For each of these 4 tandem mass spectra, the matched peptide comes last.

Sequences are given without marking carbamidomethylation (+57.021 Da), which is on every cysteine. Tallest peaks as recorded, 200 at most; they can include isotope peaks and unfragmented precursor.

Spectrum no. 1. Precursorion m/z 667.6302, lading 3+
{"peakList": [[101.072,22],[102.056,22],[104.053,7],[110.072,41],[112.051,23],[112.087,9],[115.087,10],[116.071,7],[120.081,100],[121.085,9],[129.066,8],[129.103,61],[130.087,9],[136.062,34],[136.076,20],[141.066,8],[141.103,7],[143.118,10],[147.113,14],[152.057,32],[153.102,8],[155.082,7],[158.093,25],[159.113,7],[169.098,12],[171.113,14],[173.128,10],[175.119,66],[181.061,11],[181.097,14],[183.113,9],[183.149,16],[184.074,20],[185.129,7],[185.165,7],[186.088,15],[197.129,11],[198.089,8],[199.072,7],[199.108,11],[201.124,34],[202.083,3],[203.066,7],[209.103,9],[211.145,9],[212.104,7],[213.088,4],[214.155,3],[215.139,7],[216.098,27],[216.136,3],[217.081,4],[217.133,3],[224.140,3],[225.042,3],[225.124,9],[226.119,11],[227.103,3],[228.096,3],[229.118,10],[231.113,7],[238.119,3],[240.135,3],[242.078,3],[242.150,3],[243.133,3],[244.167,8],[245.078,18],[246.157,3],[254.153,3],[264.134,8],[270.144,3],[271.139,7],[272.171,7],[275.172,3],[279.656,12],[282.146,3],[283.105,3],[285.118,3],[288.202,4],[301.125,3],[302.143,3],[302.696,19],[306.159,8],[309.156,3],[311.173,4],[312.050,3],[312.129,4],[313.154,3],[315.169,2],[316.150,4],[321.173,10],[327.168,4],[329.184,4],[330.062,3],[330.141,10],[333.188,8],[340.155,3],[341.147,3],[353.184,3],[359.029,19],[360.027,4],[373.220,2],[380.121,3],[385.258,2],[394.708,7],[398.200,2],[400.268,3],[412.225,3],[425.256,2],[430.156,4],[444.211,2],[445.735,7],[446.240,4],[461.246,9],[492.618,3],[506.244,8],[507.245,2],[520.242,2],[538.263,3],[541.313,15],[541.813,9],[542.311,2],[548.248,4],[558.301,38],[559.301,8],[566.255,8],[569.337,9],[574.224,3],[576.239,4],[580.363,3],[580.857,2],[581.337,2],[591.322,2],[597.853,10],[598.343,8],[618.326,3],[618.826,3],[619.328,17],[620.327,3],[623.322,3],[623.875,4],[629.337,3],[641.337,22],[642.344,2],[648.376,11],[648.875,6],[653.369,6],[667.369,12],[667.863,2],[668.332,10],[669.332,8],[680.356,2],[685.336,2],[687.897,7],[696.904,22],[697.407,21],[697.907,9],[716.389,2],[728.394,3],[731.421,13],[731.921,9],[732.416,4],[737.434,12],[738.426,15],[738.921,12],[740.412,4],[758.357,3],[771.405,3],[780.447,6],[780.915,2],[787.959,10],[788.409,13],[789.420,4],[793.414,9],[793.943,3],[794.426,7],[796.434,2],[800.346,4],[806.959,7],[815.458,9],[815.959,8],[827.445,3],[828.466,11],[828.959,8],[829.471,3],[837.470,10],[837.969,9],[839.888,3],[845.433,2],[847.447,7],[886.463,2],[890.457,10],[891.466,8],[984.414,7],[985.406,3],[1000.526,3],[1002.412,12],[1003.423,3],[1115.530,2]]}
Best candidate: EDLAHYSADLFT[+79.9663]PQSAR 0.99
Assigned peaks: 175.119 -> y1+, 246.157 -> y2+, 333.188 -> y3+, 461.246 -> y4+, 558.301 -> y5+, 279.656 -> y5++, 245.078 -> b2+, 566.255 -> b5+, 1002.412 -> b9+, 158.093 -> y1-NH3+, 271.139 -> y5-NH3++, 641.337 -> y6-H3PO4+, 321.173 -> y6-H3PO4++, 788.409 -> y7-H3PO4+, 394.708 -> y7-H3PO4++, 340.155 -> b3-H2O+, 548.248 -> b5-H2O+, 984.414 -> b9-H2O+, 102.056 -> a1+, 217.081 -> a2+, 538.263 -> a5+, 101.072 -> imm(Q), 110.072 -> imm(H), 112.087 -> imm(R-NH3), 120.081 -> imm(F), 136.076 -> imm(Y), 121.085 -> imm(F) isotope, 559.301 -> y5+ isotope, 642.344 -> y6-H3PO4+ isotope, 1003.423 -> b9+ isotope

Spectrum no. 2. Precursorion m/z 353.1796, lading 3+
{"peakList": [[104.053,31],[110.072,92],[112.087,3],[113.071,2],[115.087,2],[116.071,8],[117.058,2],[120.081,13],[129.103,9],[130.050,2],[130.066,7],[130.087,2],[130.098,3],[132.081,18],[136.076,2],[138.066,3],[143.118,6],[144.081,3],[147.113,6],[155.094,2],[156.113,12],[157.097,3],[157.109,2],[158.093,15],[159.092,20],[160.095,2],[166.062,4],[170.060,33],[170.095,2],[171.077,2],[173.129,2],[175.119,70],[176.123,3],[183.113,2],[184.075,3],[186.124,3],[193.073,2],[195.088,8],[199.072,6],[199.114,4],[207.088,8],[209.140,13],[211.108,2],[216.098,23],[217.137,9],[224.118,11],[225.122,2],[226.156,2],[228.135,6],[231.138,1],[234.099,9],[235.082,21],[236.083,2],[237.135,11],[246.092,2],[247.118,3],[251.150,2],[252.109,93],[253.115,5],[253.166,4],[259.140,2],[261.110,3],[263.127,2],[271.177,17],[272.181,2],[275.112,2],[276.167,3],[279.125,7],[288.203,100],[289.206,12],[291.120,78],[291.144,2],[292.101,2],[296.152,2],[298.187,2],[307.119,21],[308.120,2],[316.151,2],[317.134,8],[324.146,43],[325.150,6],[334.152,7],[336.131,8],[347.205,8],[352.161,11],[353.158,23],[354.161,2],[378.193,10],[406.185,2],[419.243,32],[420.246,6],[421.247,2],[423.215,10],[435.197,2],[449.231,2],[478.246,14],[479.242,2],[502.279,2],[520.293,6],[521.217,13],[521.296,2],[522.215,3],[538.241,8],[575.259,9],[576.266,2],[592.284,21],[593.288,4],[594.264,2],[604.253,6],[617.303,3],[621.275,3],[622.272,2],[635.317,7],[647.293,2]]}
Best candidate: WHVDTMLR 0.99
Assigned peaks: 175.119 -> y1+, 288.203 -> y2+, 419.243 -> y3+, 520.293 -> y4+, 635.317 -> y5+, 324.146 -> b2+, 423.215 -> b3+, 538.241 -> b4+, 157.109 -> y1-H2O+, 158.093 -> y1-NH3+, 271.177 -> y2-NH3+, 502.279 -> y4-H2O+, 617.303 -> y5-H2O+, 621.275 -> b5-H2O+, 296.152 -> a2+, 209.140 -> internal-HV-CO, 237.135 -> internal-HV, 316.151 -> internal-VDT, 352.161 -> internal-HVD, 104.053 -> imm(M), 110.072 -> imm(H), 112.087 -> imm(R-NH3), 159.092 -> imm(W), 160.095 -> imm(W) isotope, 176.123 -> y1+ isotope, 272.181 -> y2-NH3+ isotope, 289.206 -> y2+ isotope, 325.150 -> b2+ isotope, 420.246 -> y3+ isotope, 421.247 -> y3+ 2nd isotope, 521.296 -> y4+ isotope

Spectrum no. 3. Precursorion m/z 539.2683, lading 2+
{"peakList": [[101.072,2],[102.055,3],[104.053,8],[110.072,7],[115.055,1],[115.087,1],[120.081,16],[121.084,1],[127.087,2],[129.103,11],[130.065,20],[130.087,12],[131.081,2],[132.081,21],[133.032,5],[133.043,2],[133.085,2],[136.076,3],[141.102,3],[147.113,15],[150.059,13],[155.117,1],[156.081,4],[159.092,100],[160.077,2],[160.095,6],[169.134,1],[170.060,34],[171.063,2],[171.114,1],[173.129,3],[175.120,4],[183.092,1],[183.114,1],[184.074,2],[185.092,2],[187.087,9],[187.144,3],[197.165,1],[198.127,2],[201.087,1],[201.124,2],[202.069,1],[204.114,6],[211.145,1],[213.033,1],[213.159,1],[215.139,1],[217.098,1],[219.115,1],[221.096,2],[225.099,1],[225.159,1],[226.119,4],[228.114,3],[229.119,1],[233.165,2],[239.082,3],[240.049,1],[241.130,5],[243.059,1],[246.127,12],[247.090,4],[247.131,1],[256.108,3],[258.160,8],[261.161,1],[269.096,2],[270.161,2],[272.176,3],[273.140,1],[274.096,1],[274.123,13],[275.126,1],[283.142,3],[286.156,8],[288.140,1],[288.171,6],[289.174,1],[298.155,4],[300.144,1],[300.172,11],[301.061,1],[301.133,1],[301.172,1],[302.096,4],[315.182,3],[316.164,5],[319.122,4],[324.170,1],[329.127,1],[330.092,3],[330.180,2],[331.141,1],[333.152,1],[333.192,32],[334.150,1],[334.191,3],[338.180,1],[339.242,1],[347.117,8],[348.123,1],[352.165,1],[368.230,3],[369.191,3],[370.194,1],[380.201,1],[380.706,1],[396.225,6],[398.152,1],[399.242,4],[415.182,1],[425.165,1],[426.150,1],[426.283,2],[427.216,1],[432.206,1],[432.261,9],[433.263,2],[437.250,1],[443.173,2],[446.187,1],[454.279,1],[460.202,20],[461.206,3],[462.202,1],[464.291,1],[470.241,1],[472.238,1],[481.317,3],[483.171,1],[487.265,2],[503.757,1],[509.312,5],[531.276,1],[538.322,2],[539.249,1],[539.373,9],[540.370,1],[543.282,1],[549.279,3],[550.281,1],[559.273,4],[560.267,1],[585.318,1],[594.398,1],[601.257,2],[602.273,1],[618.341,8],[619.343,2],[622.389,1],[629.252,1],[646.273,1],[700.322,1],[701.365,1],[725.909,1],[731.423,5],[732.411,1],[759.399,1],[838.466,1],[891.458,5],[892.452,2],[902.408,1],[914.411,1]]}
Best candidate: WCIWVWK 0.99
Assigned peaks: 147.113 -> y1+, 333.192 -> y2+, 432.261 -> y3+, 618.341 -> y4+, 731.423 -> y5+, 891.458 -> y6+, 347.117 -> b2+, 460.202 -> b3+, 129.103 -> y1-H2O+, 130.087 -> y1-NH3+, 315.182 -> y2-H2O+, 316.164 -> y2-NH3+, 319.122 -> a2+, 432.206 -> a3+, 399.242 -> internal-IWV, 472.238 -> internal-WVW, 559.273 -> internal-CIWV, 585.318 -> internal-IWVW, 133.043 -> imm(C(cam)), 159.092 -> imm(W), 160.095 -> imm(W) isotope, 348.123 -> b2+ isotope, 433.263 -> y3+ isotope, 461.206 -> b3+ isotope, 619.343 -> y4+ isotope

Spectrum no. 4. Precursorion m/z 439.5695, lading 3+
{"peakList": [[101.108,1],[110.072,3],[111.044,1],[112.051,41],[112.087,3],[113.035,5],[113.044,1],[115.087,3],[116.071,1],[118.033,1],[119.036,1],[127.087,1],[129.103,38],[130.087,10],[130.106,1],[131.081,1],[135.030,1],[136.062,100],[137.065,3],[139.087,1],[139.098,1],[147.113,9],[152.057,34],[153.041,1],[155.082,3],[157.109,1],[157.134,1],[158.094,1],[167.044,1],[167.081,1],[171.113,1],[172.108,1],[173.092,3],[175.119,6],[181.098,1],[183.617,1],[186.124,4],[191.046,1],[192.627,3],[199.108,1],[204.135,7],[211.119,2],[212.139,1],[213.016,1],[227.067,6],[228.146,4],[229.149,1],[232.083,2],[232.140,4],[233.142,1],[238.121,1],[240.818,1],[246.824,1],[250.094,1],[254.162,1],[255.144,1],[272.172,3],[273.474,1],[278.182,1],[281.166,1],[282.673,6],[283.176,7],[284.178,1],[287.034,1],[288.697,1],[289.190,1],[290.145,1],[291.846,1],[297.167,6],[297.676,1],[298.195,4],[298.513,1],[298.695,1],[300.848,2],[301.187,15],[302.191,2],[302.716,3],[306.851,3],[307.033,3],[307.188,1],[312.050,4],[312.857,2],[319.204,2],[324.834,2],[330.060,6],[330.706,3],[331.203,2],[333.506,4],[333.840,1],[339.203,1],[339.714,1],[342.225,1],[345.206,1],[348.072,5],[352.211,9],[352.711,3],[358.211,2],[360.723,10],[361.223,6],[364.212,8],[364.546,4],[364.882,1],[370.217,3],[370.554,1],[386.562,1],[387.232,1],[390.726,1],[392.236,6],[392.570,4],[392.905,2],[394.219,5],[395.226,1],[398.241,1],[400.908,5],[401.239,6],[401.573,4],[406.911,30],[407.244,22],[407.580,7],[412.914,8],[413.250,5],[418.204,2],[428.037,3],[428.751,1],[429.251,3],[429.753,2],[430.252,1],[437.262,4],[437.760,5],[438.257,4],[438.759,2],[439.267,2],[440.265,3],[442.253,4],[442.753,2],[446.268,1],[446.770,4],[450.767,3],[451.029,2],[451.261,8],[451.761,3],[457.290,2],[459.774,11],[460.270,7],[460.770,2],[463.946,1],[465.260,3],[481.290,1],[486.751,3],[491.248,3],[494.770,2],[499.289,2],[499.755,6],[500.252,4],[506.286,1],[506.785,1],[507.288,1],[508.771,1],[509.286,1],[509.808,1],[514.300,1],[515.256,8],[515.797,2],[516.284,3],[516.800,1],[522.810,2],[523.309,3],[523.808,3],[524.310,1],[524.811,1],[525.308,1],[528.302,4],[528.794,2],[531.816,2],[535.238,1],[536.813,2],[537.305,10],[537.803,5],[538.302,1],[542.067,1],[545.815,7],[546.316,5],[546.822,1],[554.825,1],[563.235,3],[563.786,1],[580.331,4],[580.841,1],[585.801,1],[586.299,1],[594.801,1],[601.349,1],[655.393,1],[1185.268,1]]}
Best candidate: RARPRT[+79.9663]PTPGK 0.95
Assigned peaks: 147.113 -> y1+, 204.135 -> y2+, 301.187 -> y3+, 499.289 -> y5+, 228.146 -> b2+, 192.627 -> b3++, 319.204 -> b5++, 585.801 -> b10++, 129.103 -> y1-H2O+, 130.087 -> y1-NH3+, 186.124 -> y2-H2O+, 283.176 -> y3-H2O+, 531.816 -> y10-H3PO4++, 211.119 -> b2-NH3+, 360.723 -> b6-H3PO4++, 459.774 -> b8-H3PO4++, 499.755 -> b8-H2O++, 536.813 -> b10-H3PO4++, 406.911 -> p-H3PO4+++, 101.108 -> imm(K), 112.087 -> imm(R-NH3), 130.106 -> y1-H2O+ isotope, 229.149 -> b2+ isotope, 284.178 -> y3-H2O+ isotope, 302.191 -> y3+ isotope, 361.223 -> b6-H3PO4++ isotope, 407.244 -> p-H3PO4+++ isotope, 407.580 -> p-H3PO4+++ 2nd isotope, 500.252 -> b8-H2O++ isotope, 586.299 -> b10++ isotope

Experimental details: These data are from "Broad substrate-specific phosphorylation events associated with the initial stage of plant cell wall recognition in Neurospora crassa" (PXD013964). This one is from Neurospora crassa. Peptides were generated by digestion with trypsin. The instrument was Q Exactive.